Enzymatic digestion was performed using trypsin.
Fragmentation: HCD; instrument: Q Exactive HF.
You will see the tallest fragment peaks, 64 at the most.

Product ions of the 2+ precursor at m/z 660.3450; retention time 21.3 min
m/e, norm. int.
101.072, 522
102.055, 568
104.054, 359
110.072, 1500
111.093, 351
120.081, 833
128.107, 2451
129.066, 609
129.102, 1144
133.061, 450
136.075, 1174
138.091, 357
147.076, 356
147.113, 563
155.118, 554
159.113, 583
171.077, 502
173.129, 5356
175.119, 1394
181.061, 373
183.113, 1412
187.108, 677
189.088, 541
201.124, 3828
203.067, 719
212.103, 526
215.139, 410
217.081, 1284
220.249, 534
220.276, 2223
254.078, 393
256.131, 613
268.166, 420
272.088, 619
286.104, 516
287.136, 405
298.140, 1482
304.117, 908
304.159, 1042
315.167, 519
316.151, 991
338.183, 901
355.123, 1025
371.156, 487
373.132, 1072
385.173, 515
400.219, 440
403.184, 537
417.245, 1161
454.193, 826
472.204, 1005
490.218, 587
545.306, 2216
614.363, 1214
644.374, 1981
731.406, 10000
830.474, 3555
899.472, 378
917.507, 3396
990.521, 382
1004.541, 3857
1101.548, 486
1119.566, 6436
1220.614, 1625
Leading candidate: VTDSSVSVQLRE
Estimated confidence: 99%
Theoretical neutral mass: 1318.6729 Da; Error: +2.0 ppm; Measured neutral mass: 1318.675 Da
Fragment assignments: 304.159: y(2)+ +RE; 417.245: y(3)+ +L; 545.306: y(4)+ +Q; 644.374: y(5)+ +V; 731.406: y(6)+ +S; 830.474: y(7)+ +V; 917.507: y(8)+ +S; 1004.541: y(9)+ +S; 1119.566: y(10)+ +D; 1220.614: y(11)+ +T; 201.124: b(2)+ +VT; 316.151: b(3)+ +D; 403.184: b(4)+ +S; 490.218: b(5)+ +S; 287.136: y(2)-NH3+; 400.219: y(3)-NH3+; 1101.548: y(10)-H2O+; 183.113: b(2)-H2O+; 298.140: b(3)-H2O+; 385.173: b(4)-H2O+; 472.204: b(5)-H2O+; 173.129: a(2)+; 159.113: internal-SV-CO; 187.108: internal-SV; 189.088: internal-TD-CO; 203.067: internal-DS; 217.081: internal-TD; 286.104: internal-TDS-H2O; 304.117: internal-TDS; 315.167: internal-SVQ; 101.072: Q immonium; 102.055: E immonium